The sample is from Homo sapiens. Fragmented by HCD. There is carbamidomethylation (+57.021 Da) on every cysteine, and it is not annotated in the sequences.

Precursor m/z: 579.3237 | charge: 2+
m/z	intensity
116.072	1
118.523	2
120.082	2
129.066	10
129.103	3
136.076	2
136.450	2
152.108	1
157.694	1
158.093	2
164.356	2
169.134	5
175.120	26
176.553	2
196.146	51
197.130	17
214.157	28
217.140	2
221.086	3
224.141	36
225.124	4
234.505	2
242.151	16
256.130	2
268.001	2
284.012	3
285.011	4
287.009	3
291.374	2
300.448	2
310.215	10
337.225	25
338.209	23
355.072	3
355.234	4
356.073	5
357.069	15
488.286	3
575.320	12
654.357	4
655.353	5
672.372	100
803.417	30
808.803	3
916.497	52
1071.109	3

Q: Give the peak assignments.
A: y1 at 175.120; y4 at 488.286; y5 at 575.320; y6 at 672.372; y7 at 803.417; y8 at 916.497; b2 at 242.151; b3 at 355.234; y1-17 at 158.093; y6-18 at 654.357; b2-18 at 224.141; b2-17 at 225.124; b3-18 at 337.225; b3-17 at 338.209; a2 at 214.157; int PSA at 256.130

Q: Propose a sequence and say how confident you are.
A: QIIMPSAIER
How sure: 0.99